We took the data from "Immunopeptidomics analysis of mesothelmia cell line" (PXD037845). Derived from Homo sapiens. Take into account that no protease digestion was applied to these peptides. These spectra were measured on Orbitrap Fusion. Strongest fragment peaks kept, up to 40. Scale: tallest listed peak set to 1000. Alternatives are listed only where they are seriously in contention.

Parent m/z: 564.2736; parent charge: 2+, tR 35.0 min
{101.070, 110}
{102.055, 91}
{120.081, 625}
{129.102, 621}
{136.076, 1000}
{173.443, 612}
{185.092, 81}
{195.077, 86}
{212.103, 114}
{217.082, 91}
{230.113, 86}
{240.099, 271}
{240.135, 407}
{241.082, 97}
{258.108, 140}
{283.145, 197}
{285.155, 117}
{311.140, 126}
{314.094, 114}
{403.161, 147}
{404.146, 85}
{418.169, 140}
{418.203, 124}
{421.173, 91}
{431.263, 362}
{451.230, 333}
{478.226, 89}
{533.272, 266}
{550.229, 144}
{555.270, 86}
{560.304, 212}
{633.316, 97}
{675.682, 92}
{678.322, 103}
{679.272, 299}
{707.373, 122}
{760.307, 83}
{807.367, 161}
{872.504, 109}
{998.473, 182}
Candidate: QEYFEKQGV
Estimated confidence: very strong, 99%
Modified residues: none; Chemical formula: C51H74N12O17; Bonds covered: 4 of 8; From protein: Protein PTHB1 (BBS9, Q3SYG4); Organism: Homo sapiens
Matched peaks: a(1) at 101.070 | imm E at 102.055 | imm F at 120.081 | imm Y at 136.076 | a(2) at 230.113 | b(2)-H2O at 240.099 | b(2)-NH3 at 241.082 | b(2) at 258.108 | internal YF-CO at 283.145 | y(3)-H2O at 285.155 | internal YF at 311.140 | b(3)-H2O at 403.161 | b(3)-NH3 at 404.146 | b(3) at 421.173 | y(4) at 431.263 | internal FEKQ at 533.272 | b(4)-H2O at 550.229 | p-H2O²⁺ at 555.270 | y(5) at 560.304 | b(5)-H2O at 679.272 | y(6) at 707.373 | b(6)-H2O at 807.367